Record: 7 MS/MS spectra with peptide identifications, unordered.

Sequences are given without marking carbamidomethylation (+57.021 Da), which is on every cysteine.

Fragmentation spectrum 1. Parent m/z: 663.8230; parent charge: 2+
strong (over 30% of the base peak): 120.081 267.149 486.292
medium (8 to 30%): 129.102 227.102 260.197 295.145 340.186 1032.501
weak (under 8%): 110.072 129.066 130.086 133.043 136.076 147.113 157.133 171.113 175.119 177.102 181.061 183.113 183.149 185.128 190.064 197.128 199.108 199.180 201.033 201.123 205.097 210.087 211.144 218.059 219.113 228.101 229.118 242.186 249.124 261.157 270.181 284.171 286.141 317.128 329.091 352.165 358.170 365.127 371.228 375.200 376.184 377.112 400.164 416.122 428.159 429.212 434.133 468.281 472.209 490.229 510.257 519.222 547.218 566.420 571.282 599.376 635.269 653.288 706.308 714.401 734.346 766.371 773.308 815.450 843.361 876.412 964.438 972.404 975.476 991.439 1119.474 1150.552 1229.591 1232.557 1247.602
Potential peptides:
1. FFGCTDIPEIK, 99%
Modified residues: only the fixed ones; Molecular formula: C61H91N13O18S
Fragment assignments: 147.113: y1, 260.197: y2, 486.292: y4, 599.376: y5, 714.401: y6, 815.450: y7, 975.476: y8, 1032.501: y9, 295.145: b2, 352.165: b3, 129.102: y1-H2O, 130.086: y1-NH3, 242.186: y2-H2O, 371.228: y3-H2O, 468.281: y4-H2O, 267.149: a2, 177.102: internal-FG-CO, 183.149: internal-IP-CO, 190.064: internal-GC-CO, 199.108: internal-PE-CO, 201.123: internal-DI-CO, 205.097: internal-FG, 211.144: internal-IP, 218.059: internal-GC, 227.102: internal-PE, 229.118: internal-DI, 340.186: internal-IPE, 365.127: internal-FGC, 377.112: internal-CTD, 434.133: internal-GCTD, 120.081: immonium F, 133.043: immonium C(cam)

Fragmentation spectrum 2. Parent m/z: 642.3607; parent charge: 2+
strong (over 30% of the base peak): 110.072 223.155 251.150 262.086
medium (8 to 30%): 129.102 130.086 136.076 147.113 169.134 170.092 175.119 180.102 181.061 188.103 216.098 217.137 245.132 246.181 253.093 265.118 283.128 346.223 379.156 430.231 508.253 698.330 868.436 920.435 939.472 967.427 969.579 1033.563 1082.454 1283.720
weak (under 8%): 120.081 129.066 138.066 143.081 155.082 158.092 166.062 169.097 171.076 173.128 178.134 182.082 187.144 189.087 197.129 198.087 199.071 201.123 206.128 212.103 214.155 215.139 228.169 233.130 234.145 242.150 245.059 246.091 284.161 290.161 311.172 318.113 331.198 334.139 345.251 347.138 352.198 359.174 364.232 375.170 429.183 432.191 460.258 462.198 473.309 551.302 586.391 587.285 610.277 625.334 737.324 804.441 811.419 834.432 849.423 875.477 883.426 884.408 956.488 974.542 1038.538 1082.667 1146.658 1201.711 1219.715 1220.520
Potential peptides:
1. HLTAQM[+15.9949]LGAVVK, 99%
Modified residues: oxidation on M6; Molecular formula: C56H98N16O16S
Fragment assignments: 147.113: y1, 246.181: y2, 345.251: y3, 473.309: y5, 586.391: y6, 1033.563: y10, 1146.658: y11, 251.150: b2, 352.198: b3, 698.330: b6, 811.419: b7, 868.436: b8, 939.472: b9, 1038.538: b10, 129.102: y1-H2O, 130.086: y1-NH3, 228.169: y2-H2O, 969.579: y10-CH4SO, 804.441: b8-CH4SO, 875.477: b9-CH4SO, 974.542: b10-CH4SO, 223.155: a2, 1283.720: p, 242.150: internal-LGA, 347.138: internal-AQM[+15.9949], 110.072: immonium H

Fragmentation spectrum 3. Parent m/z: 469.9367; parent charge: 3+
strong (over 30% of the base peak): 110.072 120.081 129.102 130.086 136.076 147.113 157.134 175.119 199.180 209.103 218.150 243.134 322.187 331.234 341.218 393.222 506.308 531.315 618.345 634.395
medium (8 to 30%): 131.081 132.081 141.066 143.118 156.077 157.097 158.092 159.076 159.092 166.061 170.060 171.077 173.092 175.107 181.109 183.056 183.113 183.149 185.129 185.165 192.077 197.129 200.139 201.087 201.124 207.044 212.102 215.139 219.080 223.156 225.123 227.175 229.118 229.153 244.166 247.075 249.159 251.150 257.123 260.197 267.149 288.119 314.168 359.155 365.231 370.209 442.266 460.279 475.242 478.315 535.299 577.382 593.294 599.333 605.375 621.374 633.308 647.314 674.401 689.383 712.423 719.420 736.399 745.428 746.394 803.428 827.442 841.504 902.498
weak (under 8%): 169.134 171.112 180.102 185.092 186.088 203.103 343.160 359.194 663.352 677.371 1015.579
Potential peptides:
1. AIAHLVNASAEIAK, 99%
Modified residues: none; Molecular formula: C62H106N18O19
Fragment assignments: 147.113: y1, 218.150: y2, 331.234: y3, 460.279: y4, 531.315: y5, 618.345: y6, 689.383: y7, 803.428: y8, 902.498: y9, 1015.579: y10, 185.129: b2, 393.222: b4, 506.308: b5, 605.375: b6, 719.420: b7, 129.102: y1-H2O, 130.086: y1-NH3, 200.139: y2-H2O, 201.124: y2-NH3, 442.266: y4-H2O, 157.134: a2, 365.231: a4, 478.315: a5, 577.382: a6, 288.119: internal-SAE, 322.187: internal-IAH, 359.155: internal-ASAE, 110.072: immonium H

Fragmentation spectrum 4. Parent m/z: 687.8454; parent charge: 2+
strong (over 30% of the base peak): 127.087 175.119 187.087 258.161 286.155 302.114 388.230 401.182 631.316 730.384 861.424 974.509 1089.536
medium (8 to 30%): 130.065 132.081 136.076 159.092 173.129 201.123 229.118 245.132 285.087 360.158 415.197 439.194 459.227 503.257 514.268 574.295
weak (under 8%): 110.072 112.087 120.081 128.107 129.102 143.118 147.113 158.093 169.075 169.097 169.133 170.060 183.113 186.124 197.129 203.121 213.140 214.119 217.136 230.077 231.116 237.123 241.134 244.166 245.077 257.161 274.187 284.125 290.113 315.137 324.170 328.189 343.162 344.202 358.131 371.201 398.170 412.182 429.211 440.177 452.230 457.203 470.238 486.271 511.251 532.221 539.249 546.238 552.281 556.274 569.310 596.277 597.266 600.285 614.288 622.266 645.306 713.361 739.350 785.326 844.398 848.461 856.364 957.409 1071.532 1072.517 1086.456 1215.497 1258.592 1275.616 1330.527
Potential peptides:
1. VWDLMVGADNVR, 99%
Modified residues: none; Molecular formula: C60H95N17O18S
Fragment assignments: 175.119: y1, 274.187: y2, 388.230: y3, 503.257: y4, 574.295: y5, 631.316: y6, 730.384: y7, 861.424: y8, 974.509: y9, 1089.536: y10, 1275.616: y11, 286.155: b2, 401.182: b3, 514.268: b4, 645.306: b5, 158.093: y1-NH3, 257.161: y2-NH3, 371.201: y3-NH3, 614.288: y6-NH3, 713.361: y7-NH3, 844.398: y8-NH3, 1071.532: y10-H2O, 1072.517: y10-NH3, 1258.592: y11-NH3, 258.161: a2, 486.271: a4, 186.124: internal-NV-CO, 201.123: internal-DL-CO, 203.121: internal-MV-CO, 214.119: internal-NV, 217.136: internal-LM-CO, 229.118: internal-DL, 230.077: internal-DN, 231.116: internal-MV, 245.132: internal-LM, 302.114: internal-WD, 343.162: internal-VGAD, 344.202: internal-LMV, 360.158: internal-DLM, 415.197: internal-WDL, 459.227: internal-DLMV, 546.238: internal-WDLM, 112.087: immonium R-NH3, 159.092: immonium W

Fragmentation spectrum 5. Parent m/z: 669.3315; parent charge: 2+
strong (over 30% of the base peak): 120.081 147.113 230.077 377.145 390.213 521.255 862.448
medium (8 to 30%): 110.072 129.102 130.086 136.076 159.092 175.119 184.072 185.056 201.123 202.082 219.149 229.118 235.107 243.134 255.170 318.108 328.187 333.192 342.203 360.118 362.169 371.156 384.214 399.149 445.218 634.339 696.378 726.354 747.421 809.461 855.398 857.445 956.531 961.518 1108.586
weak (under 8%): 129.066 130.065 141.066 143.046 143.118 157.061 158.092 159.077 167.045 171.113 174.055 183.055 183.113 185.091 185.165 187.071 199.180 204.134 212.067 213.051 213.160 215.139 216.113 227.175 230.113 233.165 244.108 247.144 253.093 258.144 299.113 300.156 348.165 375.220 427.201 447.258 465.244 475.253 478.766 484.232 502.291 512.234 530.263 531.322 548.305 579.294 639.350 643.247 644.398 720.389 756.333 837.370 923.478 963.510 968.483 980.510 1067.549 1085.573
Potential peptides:
1. NDFVDLIMGWK, 99%
Modified residues: none; Molecular formula: C62H92N14O17S
Fragment assignments: 147.113: y1, 333.192: y2, 390.213: y3, 521.255: y4, 634.339: y5, 747.421: y6, 862.448: y7, 961.518: y8, 1108.586: y9, 230.077: b2, 377.145: b3, 129.102: y1-H2O, 130.086: y1-NH3, 212.067: b2-H2O, 213.051: b2-NH3, 360.118: b3-NH3, 202.082: a2, 199.180: internal-LI-CO, 201.123: internal-DL-CO, 216.113: internal-GW-CO, 219.149: internal-FV-CO, 227.175: internal-LI, 229.118: internal-DL, 244.108: internal-GW, 247.144: internal-FV, 328.187: internal-VDL, 342.203: internal-DLI, 362.169: internal-DFV, 475.253: internal-FVDL, 120.081: immonium F, 159.092: immonium W

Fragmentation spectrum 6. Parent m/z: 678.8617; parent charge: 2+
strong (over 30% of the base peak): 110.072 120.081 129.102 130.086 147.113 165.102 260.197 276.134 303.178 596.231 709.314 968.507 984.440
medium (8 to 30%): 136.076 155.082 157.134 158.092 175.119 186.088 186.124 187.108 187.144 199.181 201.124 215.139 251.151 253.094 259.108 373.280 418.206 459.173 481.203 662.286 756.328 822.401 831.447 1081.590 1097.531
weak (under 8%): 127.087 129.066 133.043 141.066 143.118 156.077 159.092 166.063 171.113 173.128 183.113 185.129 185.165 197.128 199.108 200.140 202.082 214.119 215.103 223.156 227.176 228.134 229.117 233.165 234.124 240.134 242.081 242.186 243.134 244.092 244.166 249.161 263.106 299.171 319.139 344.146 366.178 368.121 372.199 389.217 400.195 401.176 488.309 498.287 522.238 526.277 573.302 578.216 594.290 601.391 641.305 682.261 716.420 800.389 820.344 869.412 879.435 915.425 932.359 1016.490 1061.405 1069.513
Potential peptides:
1. FQIHDDIDILK, 99%
Modified residues: none; Molecular formula: C62H97N15O19
Fragment assignments: 147.113: y1, 260.197: y2, 373.280: y3, 488.309: y4, 601.391: y5, 716.420: y6, 831.447: y7, 968.507: y8, 1081.590: y9, 276.134: b2, 389.217: b3, 526.277: b4, 641.305: b5, 756.328: b6, 869.412: b7, 984.440: b8, 1097.531: b9, 129.102: y1-H2O, 130.086: y1-NH3, 242.186: y2-H2O, 259.108: b2-NH3, 199.181: internal-IL-CO, 201.124: internal-DI-CO, 223.156: internal-IH-CO, 227.176: internal-IL, 229.117: internal-DI, 251.151: internal-IH, 253.094: internal-HD, 344.146: internal-DDI, 366.178: internal-IHD, 368.121: internal-HDD, 459.173: internal-DDID, 481.203: internal-IHDD, 110.072: immonium H, 120.081: immonium F

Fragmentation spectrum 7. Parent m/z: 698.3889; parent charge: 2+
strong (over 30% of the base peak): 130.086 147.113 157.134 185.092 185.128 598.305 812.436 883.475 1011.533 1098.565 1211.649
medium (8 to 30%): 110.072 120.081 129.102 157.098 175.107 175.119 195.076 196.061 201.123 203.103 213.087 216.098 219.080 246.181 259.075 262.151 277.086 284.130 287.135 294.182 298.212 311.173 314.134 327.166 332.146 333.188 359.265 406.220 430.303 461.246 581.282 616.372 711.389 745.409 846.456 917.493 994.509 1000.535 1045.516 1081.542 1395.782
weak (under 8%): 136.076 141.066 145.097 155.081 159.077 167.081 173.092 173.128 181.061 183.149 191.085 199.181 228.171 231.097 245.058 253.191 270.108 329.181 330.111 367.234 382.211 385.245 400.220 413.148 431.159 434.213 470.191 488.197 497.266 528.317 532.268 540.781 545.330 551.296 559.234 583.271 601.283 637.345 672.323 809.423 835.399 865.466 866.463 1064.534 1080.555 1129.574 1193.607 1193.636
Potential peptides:
1. ALLSQATLHQASR, 99%
Modified residues: none; Molecular formula: C59H102N20O19
Fragment assignments: 175.119: y1, 262.151: y2, 333.188: y3, 461.246: y4, 598.305: y5, 711.389: y6, 812.436: y7, 883.475: y8, 1011.533: y9, 1098.565: y10, 1211.649: y11, 185.128: b2, 298.212: b3, 385.245: b4, 581.282: y5-NH3, 865.466: y8-H2O, 994.509: y9-NH3, 497.266: y9-H2O²⁺, 1080.555: y10-H2O, 1081.542: y10-NH3, 540.781: y10-H2O²⁺, 1193.636: y11-H2O, 367.234: b4-H2O, 157.134: a2, 141.066: internal-AS-H2O, 145.097: internal-AT-CO, 155.081: internal-AT-H2O, 159.077: internal-AS, 173.092: internal-AT, 173.128: internal-LS-CO, 201.123: internal-LS, 216.098: internal-SQ, 287.135: internal-SQA, 311.173: internal-LSQ-H2O, 329.181: internal-LSQ, 400.220: internal-LSQA, 110.072: immonium H

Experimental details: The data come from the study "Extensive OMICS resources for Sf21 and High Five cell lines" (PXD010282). Species in the dataset: Spodoptera frugiperda and Trichoplusia ni. The peptides come from proteins digested with trypsin. Processing: isotope clusters collapsed and converted to charge 1; other peaks left as measured.